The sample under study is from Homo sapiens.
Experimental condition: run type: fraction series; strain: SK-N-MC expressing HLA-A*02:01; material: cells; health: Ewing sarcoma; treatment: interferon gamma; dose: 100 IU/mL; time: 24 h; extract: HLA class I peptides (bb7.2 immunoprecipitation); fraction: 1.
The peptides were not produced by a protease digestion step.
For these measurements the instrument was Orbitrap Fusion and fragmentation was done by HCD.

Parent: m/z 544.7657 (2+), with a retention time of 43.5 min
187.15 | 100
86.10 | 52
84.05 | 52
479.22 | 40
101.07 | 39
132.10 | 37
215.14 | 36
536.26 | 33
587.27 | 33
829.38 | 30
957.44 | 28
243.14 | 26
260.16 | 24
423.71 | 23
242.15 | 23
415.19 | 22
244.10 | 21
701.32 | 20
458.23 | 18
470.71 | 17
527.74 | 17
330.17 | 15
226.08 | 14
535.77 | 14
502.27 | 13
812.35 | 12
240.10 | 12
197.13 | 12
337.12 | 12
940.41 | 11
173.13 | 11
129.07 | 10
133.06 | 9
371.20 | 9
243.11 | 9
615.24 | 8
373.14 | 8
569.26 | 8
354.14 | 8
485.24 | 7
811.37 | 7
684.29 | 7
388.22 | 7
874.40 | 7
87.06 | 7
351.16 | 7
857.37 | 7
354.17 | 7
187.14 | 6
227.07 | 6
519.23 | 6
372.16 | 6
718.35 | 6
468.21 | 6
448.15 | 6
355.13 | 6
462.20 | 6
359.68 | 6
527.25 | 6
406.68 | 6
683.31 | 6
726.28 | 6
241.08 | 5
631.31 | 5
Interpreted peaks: 132.10 (y1 +L) | 260.16 (y2 +Q) | 388.22 (y3 +Q) | 502.27 (y4 +N) | 631.31 (y5 +E) | 874.40 (y7 +DQ) | 215.14 (b2 +TL) | 330.17 (b3 +D) | 458.23 (b4 +Q) | 587.27 (b5 +E) | 701.32 (b6 +N) | 829.38 (b7 +Q) | 957.44 (b8 +Q) | 242.15 (y2-18) | 243.14 (y2-17) | 371.20 (y3-17) | 485.24 (y4-17) | 857.37 (y7-17) | 197.13 (b2-18) | 569.26 (b5-18) | 683.31 (b6-18) | 684.29 (b6-17) | 811.37 (b7-18) | 812.35 (b7-17) | 940.41 (b8-17) | 187.15 (a2) | 535.77 (p-18^2) | 536.26 (p-17^2) | 243.11 (int(NQ)) | 244.10 (int(DQ)) | 354.14 (int(QEN-18)) | 355.13 (int(DQE-18)) | 372.16 (int(QEN)) | 373.14 (int(DQE)) | 84.05 (immonium E-18) | 86.10 (immonium L/I) | 87.06 (immonium N) | 101.07 (immonium Q)
Sequence: TLDQENQQL
ID confidence: 99%
Monoisotopic mass: 1087.5146 Da | Error: +2.1 ppm | Share of listed intensity explained: 73% | Bond coverage: 7 of 8 | Protein: Kinesin-like protein KIFC1 (KIFC1, Q9BW19) | Protein positions: 159-167 | Taxon: Homo sapiens | Observed mass: 1087.517 Da | Order taken from the database: T1-L2